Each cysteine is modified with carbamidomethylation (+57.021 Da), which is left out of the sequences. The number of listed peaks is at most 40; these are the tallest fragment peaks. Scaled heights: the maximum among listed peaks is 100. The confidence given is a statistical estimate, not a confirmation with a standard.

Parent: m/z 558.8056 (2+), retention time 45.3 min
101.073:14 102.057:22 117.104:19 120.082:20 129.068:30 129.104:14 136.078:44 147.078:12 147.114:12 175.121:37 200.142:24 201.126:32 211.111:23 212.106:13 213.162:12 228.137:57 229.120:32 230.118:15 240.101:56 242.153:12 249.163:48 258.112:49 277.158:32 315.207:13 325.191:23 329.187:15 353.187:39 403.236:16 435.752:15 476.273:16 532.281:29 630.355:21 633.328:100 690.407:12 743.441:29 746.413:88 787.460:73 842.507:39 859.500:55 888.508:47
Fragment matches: immonium Q 101.073, a1+ 102.057, y1+ 175.121, internal LD-CO 201.126, internal LD 229.120, a2+ 230.118, b2-H2O+ 240.101, internal QI 242.153, b2+ 258.112, b3-H2O+ 353.187, y3+ 403.236, y4+ 532.281, y5+ 633.328, y6+ 746.413, y7+ 859.500
Likeliest peptide: EQILTELDR
Conf.: 99%
Precursor error: +12.9 ppm; Explained intensity: 47%; Backbone bonds with an ion: 6 of 8; Measured neutral mass: 1115.597 Da; Order not fixed by the main ion series: E1-Q2, L7-D8

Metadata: Protein digestion was performed with trypsin. Fragmentation by HCD; spectra measured on Q Exactive HF-X.